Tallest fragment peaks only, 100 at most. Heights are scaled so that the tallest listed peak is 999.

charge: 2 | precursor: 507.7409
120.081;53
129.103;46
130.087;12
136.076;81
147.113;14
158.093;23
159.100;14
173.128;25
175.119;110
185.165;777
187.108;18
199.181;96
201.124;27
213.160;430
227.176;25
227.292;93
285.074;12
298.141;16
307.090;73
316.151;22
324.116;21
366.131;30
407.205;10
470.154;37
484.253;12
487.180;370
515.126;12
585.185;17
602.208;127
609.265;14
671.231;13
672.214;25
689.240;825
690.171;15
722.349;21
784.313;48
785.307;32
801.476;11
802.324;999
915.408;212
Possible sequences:
* VLISDYC[Methylthio]R, probability 0.99
Modifications: methylthio (MMTS) blocking on C7
Theoretical neutral mass: 1013.4674 Da
Precursor mass error: -0.2 ppm
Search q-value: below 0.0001
Residues whose order the peaks leave open: none
Labelled peaks: 175.12 [y1+], 324.12 [y2+], 487.18 [y3+], 602.21 [y4+], 689.24 [y5+], 802.32 [y6+], 915.41 [y7+], 213.16 [b2+], 158.09 [y1-NH3+], 307.09 [y2-NH3+], 470.15 [y3-NH3+], 585.19 [y4-NH3+], 671.23 [y5-H2O+], 672.21 [y5-NH3+], 784.31 [y6-H2O+], 185.17 [a2+], 173.13 [internal IS-CO], 199.18 [internal LI-CO], 201.12 [internal IS], 227.18 [internal LI], 298.14 [internal ISD-H2O], 316.15 [internal ISD], 366.13 [internal SDY], 515.13 [internal SDYC[Methylthio]], 136.08 [Imm-Y]

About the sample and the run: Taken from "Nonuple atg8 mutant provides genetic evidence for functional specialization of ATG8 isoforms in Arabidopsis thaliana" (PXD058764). The sample material stems from Arabidopsis thaliana. The sample: strain: Col-0; material: seedlings, 7-day-old; extract: streptavidin pull-down of biotinylated proteins, on-bead trypsin digest. For digestion, trypsin was used. Precursors were fragmented using HCD; instrument: Orbitrap Exploris 480.